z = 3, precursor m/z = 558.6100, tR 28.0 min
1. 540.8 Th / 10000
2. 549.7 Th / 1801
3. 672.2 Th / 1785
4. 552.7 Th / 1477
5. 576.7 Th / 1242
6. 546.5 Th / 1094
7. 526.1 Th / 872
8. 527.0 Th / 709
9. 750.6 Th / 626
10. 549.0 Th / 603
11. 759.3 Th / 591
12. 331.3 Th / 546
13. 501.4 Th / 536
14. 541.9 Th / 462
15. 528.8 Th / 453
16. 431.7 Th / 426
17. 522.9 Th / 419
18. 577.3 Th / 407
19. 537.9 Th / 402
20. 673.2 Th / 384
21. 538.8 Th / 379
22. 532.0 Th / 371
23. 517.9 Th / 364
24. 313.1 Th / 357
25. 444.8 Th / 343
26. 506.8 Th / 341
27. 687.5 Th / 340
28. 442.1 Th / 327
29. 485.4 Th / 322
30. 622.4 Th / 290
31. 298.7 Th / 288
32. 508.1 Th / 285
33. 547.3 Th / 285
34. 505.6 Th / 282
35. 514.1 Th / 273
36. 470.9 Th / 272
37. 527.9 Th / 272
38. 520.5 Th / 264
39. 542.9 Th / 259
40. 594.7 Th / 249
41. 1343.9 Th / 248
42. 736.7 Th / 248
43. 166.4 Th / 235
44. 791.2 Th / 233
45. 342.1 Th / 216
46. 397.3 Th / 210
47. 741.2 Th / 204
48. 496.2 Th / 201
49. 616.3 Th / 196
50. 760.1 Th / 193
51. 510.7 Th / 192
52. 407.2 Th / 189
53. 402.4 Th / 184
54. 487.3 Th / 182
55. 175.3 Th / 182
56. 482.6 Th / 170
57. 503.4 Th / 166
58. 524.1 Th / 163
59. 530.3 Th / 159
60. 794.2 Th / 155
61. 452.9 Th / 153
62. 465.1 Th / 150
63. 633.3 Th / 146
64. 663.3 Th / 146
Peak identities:
331.3  y2+
791.2  y8+
431.7  y9++
496.2  y10++
687.5  y14++
298.7  b4++
470.9  b8++
672.2  b13++
750.6  b14++
552.7  precursor-H2O+++
Peptide candidates:
#1 [+229.1629]-ATGHSEAGSGSGDRR	99%
Elemental formula: C62[13C]4H109N24[15N]O26
Calculated mass: 1672.8080 Da
Error: +0.1 ppm
Share of listed intensity explained: 17%
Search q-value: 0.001

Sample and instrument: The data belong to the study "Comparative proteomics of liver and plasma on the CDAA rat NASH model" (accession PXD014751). organism=Rattus norvegicus. Experimental condition: strain: Han Wistar (RjHan:WI); time: 12 weeks on diet; diet: CDAA and CSAA animals mixed in one TMT plex. Digestion enzyme: trypsin. Mass spectrometer: Orbitrap Fusion Lumos. Fragmentation method: CID. Fragments were measured at unit resolution, so match them within 0.5 m/z.